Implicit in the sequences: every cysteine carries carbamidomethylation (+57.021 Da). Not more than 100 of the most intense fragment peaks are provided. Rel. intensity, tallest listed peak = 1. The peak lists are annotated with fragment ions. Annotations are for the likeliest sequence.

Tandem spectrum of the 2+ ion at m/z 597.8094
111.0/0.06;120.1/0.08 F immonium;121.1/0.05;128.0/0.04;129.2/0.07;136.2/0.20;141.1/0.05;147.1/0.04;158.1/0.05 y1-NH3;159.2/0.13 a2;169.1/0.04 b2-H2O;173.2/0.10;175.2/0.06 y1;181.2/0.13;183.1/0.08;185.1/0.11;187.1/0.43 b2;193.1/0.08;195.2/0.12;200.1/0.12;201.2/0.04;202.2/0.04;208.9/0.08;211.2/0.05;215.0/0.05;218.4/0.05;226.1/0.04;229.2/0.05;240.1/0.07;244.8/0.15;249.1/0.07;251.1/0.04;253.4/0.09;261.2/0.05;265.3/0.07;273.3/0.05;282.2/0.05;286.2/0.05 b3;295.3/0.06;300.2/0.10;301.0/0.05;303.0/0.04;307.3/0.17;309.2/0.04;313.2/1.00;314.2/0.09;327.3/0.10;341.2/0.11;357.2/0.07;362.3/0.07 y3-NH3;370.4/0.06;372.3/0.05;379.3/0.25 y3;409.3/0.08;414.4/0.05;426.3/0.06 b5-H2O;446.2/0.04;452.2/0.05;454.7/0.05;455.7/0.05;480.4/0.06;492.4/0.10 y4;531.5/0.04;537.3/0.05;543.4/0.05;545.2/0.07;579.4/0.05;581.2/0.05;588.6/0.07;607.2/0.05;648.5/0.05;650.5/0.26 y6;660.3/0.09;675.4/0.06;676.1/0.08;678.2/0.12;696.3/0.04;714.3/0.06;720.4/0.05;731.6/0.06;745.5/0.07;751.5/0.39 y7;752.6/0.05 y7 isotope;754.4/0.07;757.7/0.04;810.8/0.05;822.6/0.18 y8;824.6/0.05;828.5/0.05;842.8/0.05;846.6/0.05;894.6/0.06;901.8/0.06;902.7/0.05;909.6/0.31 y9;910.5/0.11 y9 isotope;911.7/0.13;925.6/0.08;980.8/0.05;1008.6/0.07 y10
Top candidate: GEVSATGTLFGR
How sure: 0.99
Alternative assignments: nothing close
Modifications: none; Formula: C51H83N15O18; Calculated monoisotopic mass: 1193.6041 Da; Protein: tRNA pseudouridine synthase D (truD, Q9RSX8); Residues: 246-257; Species: Deinococcus radiodurans; Order taken from the database: G1-E2, G7-T8, F10-G11

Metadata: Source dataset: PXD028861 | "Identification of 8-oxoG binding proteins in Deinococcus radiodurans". The sample originates from Deinococcus radiodurans R1 = ATCC 13939 = DSM 20539. Experimental condition: strain: R1 (ATCC 13939); material: whole-cell lysate; genotype: wild type; treatment: 8-oxoG-modified RNA bait; medium: TGY; time: harvested at OD600 0.8; extract: RNA affinity pull-down eluate. The digestion used trypsin. Fragmentation: HCD. Fragment masses are of low resolution, good to about 0.5 m/z.